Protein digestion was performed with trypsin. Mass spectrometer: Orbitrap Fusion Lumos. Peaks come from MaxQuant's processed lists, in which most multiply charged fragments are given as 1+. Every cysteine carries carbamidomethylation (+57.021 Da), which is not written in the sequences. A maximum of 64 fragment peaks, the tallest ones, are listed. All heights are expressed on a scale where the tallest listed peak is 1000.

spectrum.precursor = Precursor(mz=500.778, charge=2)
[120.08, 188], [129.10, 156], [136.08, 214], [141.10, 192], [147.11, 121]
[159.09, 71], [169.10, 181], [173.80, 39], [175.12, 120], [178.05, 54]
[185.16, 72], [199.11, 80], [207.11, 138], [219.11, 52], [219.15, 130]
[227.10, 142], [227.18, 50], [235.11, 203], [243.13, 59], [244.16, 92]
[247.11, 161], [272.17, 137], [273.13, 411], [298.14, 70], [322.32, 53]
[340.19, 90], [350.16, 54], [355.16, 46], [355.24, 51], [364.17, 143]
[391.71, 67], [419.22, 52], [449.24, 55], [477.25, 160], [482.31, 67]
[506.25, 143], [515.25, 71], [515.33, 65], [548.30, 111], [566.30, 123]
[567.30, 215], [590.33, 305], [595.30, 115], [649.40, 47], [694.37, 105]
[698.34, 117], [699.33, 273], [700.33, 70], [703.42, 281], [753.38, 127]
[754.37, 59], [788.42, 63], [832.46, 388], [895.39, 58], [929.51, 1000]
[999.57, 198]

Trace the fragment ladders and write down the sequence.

For precursor m/z 500.778 and charge 2+: neutral mass 999.541 Da.

y series read C-terminus first; origin at water plus a proton (19.018):
y1 147.11: +128.09 = K
y3 364.17: +217.06 = a gap that could be C(+57.02) + G
y4 477.25: +113.08 = L/I
y5 590.33: +113.08 = L/I
y6 703.42: +113.09 = L/I
y7 832.46: +129.04 = E
y8 929.51: +97.05 = P
MH+ - last y ion: 71.04 = A

The b ladder begins at 1.007 (a proton) and is read from the N-terminus:
b2 169.10: +168.09 = a gap that could be A + P
b3 298.14: +129.04 = E

What the steps support is APELLL[217.06 Da]K; they leave the rest open. I and L are not distinguished.

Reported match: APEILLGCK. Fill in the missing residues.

- GC[Carbamidomethyl]: calculated 217.052, observed 217.06
The peptide's calculated mass is 999.542 Da.

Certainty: 0.99
Explained peaks: 129.10 = y1-H2O, 141.10 = a2, 147.11 = y1, 169.10 = b2, 298.14 = b3, 340.19 = internal PEI, 364.17 = y3, 477.25 = y4, 590.33 = y5, 703.42 = y6, 832.46 = y7, 929.51 = y8